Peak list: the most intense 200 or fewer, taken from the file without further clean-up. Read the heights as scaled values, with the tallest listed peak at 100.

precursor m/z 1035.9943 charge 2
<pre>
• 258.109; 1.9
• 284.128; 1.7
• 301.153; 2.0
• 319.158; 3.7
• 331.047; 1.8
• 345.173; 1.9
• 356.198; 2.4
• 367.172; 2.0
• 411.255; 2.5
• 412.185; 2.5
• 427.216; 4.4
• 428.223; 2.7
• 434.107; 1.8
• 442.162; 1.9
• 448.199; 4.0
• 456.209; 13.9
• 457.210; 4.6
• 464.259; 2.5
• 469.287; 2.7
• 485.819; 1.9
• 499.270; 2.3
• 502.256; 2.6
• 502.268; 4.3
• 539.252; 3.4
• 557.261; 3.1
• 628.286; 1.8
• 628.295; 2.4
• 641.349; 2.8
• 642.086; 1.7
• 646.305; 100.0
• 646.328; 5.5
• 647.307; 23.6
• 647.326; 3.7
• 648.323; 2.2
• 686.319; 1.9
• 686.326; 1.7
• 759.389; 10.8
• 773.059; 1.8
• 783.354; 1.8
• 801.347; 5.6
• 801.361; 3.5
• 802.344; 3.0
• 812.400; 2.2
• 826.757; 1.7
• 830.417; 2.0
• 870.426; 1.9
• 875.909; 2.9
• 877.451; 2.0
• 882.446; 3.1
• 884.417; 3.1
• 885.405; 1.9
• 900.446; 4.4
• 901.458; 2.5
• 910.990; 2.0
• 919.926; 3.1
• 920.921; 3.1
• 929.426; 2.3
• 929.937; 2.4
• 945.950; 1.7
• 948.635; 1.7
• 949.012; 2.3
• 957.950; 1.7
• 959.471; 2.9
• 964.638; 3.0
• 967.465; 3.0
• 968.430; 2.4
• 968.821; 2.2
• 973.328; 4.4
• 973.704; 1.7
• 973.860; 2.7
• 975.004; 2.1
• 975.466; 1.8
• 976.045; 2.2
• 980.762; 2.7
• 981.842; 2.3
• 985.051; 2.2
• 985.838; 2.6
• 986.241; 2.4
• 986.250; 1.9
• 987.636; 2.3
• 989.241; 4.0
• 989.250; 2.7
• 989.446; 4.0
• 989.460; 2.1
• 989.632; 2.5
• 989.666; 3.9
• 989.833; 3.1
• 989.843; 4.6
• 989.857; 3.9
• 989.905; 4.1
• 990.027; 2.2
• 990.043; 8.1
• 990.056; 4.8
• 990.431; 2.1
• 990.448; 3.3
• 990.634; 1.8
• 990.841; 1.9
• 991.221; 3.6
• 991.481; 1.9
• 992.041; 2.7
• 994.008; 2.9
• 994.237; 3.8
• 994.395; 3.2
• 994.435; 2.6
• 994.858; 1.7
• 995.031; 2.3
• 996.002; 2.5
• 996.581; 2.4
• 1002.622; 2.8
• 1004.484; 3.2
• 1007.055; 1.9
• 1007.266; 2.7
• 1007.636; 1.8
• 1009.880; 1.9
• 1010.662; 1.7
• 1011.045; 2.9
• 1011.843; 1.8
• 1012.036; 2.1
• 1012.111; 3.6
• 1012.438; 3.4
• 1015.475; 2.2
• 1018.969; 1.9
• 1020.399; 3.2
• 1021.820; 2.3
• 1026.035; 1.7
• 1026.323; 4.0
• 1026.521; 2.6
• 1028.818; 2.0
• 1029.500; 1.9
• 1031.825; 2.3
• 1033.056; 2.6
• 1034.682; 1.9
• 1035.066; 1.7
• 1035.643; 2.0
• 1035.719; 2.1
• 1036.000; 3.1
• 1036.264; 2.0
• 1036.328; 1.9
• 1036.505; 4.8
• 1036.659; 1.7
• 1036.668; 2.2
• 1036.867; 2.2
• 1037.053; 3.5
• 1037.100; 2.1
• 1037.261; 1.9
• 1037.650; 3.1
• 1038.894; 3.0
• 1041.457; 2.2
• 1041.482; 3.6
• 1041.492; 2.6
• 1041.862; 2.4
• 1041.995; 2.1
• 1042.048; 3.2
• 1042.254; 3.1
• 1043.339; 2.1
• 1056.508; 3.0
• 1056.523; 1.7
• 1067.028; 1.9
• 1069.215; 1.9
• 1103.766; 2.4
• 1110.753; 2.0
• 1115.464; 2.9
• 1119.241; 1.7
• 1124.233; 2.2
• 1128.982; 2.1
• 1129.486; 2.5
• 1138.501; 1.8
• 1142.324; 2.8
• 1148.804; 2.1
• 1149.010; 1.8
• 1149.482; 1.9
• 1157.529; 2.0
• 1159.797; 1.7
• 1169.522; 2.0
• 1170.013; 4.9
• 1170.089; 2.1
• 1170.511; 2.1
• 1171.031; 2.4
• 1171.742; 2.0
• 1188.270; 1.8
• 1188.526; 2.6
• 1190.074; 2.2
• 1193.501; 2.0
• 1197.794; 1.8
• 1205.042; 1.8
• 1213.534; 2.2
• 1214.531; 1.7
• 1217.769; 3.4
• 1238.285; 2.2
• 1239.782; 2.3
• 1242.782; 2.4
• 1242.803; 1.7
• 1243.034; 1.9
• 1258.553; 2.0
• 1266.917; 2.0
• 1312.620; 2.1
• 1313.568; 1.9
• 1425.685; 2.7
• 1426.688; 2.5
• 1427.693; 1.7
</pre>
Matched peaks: 319.158 is y3 +QTA | 448.199 is y4 +E | 646.305 is y6 +PT | 759.389 is y7 +L | 830.417 is y8 +A | 959.471 is y9 +E | 1056.508 is y10 +P | 411.255 is b4 | 641.349 is b6 +TE | 900.446 is b8 +MQ | 1015.475 is b9 +D | 1312.620 is b12 +PEA | 1425.685 is b13 +L | 301.153 is y3-H2O | 628.295 is y6-H2O | 812.400 is y8-H2O | 882.446 is b8-H2O | 1036.000 is parent++ | 427.216 is internal PVTE | 456.209 is internal PTEQ | 686.319 is internal PVTEMQ | 428.223 is internal PVTE M+1 | 457.210 is internal PTEQ M+1 | 647.307 is y6 M+1 | 1036.505 is parent++ M+1 | 1426.688 is b13 M+1 | 1427.693 is b13 M+2
Peptide call: TIPVTEMQDPEALPTEQTA
Confidence: high, 99%
Modified residues: none | Error: -4.2 ppm | Explained intensity: 33% | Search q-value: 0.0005 | Precursor neutral mass: 2069.974 Da

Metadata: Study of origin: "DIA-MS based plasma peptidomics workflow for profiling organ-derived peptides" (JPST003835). Sampled organism(s): Mus musculus. The sample: material: plasma; extract: endogenous peptide extract. Peptides analyzed as is, no protease digest. Spectra from timsTOF HT.